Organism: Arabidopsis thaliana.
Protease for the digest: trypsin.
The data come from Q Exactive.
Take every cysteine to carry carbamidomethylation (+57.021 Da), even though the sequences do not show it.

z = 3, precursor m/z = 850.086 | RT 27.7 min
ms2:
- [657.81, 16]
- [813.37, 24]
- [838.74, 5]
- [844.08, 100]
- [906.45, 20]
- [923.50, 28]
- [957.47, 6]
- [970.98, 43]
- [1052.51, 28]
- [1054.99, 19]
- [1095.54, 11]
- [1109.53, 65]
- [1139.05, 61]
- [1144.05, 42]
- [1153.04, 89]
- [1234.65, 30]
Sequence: PVSRPVASEPVDREYEEYNSPK
ID confidence: 90%
Backbone bonds with an ion: 8 of 21
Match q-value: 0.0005
Order not fixed by the main ion series: P1-R4, P5-E9, P10-D12, R13-E16, P21-K22
Interpreted peaks:
y10²⁺: 657.81
y13²⁺: 813.37
y18²⁺: 1054.99
b9: 923.50
b12: 1234.65
b16²⁺: 906.45
b17²⁺: 970.98
b18²⁺: 1052.51
b19²⁺: 1109.53
b20²⁺: 1153.04
b20-H2O²⁺: 1144.05
parent-H2O³⁺: 844.08